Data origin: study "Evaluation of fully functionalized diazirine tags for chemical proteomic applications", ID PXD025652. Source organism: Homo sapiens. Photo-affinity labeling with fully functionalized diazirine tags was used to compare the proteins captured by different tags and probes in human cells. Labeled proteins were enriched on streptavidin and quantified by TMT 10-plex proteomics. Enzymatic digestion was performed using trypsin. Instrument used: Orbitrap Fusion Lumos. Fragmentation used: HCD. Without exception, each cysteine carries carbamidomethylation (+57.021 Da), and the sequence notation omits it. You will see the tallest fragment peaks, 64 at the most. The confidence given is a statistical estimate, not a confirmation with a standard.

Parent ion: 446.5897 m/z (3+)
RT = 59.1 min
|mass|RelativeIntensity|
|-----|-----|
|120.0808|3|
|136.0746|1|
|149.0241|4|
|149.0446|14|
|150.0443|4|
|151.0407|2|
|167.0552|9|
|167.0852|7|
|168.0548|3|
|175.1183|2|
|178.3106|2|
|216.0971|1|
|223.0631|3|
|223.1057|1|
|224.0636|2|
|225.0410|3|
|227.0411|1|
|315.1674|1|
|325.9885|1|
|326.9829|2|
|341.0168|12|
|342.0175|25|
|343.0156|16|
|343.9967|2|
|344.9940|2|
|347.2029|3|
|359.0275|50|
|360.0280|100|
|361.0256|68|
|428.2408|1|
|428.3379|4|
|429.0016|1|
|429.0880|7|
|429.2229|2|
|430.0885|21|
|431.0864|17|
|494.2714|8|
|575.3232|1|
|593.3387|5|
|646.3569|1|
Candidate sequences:
#1 SQVLFAVVFTAR	0.90
Monoisotopic mass: 1336.7503 Da | Precursor error: -2.3 ppm | Share of listed intensity explained: 6% | Backbone bonds with an ion: 8 of 11 | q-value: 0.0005 | Organism: Homo sapiens | Residues whose order the peaks leave open: S1-Q2, L4-F5, T10-A11
What each peak is:
175.1183,y1
347.2029,y3
494.2714,y4
593.3387,y5
216.0971,b2
315.1674,b3
575.3232,b5
646.3569,b6
120.0808,imm(F)